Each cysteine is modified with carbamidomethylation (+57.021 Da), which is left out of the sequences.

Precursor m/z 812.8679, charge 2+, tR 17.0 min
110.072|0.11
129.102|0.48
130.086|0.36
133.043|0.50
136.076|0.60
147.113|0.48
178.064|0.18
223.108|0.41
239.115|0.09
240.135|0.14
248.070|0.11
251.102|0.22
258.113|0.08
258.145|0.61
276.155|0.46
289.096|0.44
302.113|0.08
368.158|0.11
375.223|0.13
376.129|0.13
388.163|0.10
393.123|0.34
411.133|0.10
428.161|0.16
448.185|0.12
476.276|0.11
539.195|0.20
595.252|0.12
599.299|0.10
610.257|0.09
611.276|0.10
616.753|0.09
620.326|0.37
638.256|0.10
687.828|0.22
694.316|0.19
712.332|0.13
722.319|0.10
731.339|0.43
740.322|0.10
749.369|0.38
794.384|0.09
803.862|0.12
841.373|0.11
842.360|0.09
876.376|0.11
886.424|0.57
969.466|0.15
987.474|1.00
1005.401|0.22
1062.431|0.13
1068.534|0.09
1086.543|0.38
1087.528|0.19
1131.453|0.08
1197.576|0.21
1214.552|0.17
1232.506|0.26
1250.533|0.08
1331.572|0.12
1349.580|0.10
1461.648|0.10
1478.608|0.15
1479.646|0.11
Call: YSCQVTHEGSTVEK
Probability correct: 99%
Modifications: only the fixed ones | Formula: C67H105N19O26S | Calculated monoisotopic mass: 1623.7199 Da | Share of listed intensity explained: 84% | Cleavages seen: 13 of 13 | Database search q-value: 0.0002 | Cleavage: one end was not made by the enzyme | Stretches of unproven order: none
Ions assigned:
imm(H): 110.072
y1-H2O: 129.102
y1-NH3: 130.086
imm(C(cam)): 133.043
imm(Y): 136.076
y1: 147.113
a2: 223.108
int TH: 239.115
int SC: 248.070
b2: 251.102
y2-H2O: 258.145
y2: 276.155
int CQ: 289.096
int THE: 368.158
y3: 375.223
int SCQ: 376.129
int CQV: 388.163
b3-H2O: 393.123
b3: 411.133
y4: 476.276
b4: 539.195
y11-NH3++: 599.299
b11-H2O++: 616.753
y6: 620.326
b5: 638.256
y12++: 687.828
y13-H2O++: 722.319
y13++: 731.339
y7: 749.369
precursor-H2O++: 803.862
b7: 876.376
y8: 886.424
y9-H2O: 969.466
y9: 987.474
b8: 1005.401
b9: 1062.431
y10-H2O: 1068.534
y10: 1086.543
b10-H2O: 1131.453
y11-NH3: 1197.576
b11-H2O: 1232.506
b11: 1250.533
b12-H2O: 1331.572
b12: 1349.580
y13: 1461.648
b13: 1478.608

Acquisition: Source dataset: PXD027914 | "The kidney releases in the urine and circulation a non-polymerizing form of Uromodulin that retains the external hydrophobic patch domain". Sample: Homo sapiens. Experimental condition: material: urine; method: Orbitrap Exploris 480, FAIMS 3 compensation voltages, 180 min gradient. The protease here was trypsin. The technique used to fragment the peptides was HCD.